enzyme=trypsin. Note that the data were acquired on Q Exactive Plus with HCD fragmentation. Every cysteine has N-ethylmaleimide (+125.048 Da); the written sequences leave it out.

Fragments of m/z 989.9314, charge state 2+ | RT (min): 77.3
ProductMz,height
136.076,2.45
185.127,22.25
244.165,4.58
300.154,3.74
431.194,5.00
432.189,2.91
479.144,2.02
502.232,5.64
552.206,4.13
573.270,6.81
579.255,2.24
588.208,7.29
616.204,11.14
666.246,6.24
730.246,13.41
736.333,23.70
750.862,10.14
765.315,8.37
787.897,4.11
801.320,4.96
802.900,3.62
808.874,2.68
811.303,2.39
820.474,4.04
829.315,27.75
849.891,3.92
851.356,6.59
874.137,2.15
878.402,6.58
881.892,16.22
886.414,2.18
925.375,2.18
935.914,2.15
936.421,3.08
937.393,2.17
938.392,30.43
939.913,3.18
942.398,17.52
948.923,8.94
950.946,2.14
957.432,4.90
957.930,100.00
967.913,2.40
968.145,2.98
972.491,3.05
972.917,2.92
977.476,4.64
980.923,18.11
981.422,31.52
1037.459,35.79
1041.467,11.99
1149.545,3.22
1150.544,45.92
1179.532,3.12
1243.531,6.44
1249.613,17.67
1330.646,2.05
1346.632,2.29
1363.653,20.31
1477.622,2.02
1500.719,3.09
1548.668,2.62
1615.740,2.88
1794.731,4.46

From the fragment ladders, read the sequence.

Precursor m/z = 989.9314, charge = 2+, neutral mass = 1977.848 Da.

The y-ion series, read from the C-terminus, with a start of 19.018 (water plus a proton):
y1 185.127: +166.109 = R(+10.01)
y2 300.154: +115.027 = D
y3 431.194: +131.040 = M
y4 502.232: +71.038 = A
y5 573.270: +71.038 = A
y6 736.333: +163.063 = Y
y7 851.356: +115.023 = D
y8 938.392: +87.036 = S
y9 1037.459: +99.067 = V
y10 1150.544: +113.085 = L/I
y11 1249.613: +99.069 = V
y12 1363.653: +114.040 = N
y13 1500.719: +137.066 = H
y14 1615.740: +115.021 = D
Remaining mass between the last y ion and MH+: 363.12 = residues left unassigned

b ladder from the N-terminus, baseline proton = 1.007:
b(n) 479.144: +478.137 = residues left unassigned
b(n) 616.204: +137.060 = H
b(n) 730.246: +114.042 = N
b(n) 829.315: +99.069 = V
b(n) 942.398: +113.083 = L/I
b(n) 1041.467: +99.069 = V
b(n) 1243.531: +202.064 = a gap that fits A + M, or D + S (order open)
b(n) 1477.622: +234.091 = a gap that fits A + Y, or F + S (order open)
b(n) 1548.668: +71.046 = A
b(n) 1794.731: +246.063 = a gap that fits D + M (order open)
End of the b ladder to MH+ - H2O: 166.11 = R(+10.01)

These steps get as far as [363.12 Da]DHNVLVSDYAAMDR(+10), leaving the gaps open. Mass does not tell L from I, so L stands for either.

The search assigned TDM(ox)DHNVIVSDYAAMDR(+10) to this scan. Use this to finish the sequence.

363.12: TDM(ox), 363.110 by calculation
Calculated mass 1977.844 Da; observed 1977.848 Da.

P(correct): 99%
Fragment ions:
| m/z | ion |
|---|---|
| 136.076 | imm. Y |
| 185.127 | y1 |
| 300.154 | y2 |
| 431.194 | y3 |
| 479.144 | b4 |
| 502.232 | y4 |
| 552.206 | b5-CH4SO |
| 573.270 | y5 |
| 588.208 | a5 |
| 616.204 | b5 |
| 666.246 | b6-CH4SO |
| 730.246 | b6 |
| 736.333 | y6 |
| 750.862 | y13++ |
| 765.315 | b7-CH4SO |
| 801.320 | a7 |
| 811.303 | b7-H2O |
| 829.315 | b7 |
| 849.891 | y15-CH4SO++ |
| 851.356 | y7 |
| 878.402 | b8-CH4SO |
| 881.892 | y15++ |
| 925.375 | b8-NH3 |
| 938.392 | y8 |
| 942.398 | b8 |
| 957.930 | p-CH4SO++ |
| 977.476 | b9-CH4SO |
| 980.923 | p-H2O++ |
| 981.422 | p-NH3++ |
| 1037.459 | y9 |
| 1041.467 | b9 |
| 1150.544 | y10 |
| 1179.532 | b11-CH4SO |
| 1243.531 | b11 |
| 1249.613 | y11 |
| 1346.632 | y12-NH3 |
| 1363.653 | y12 |
| 1477.622 | b13 |
| 1500.719 | y13 |
| 1548.668 | b14 |
| 1615.740 | y14 |
| 1794.731 | b16 |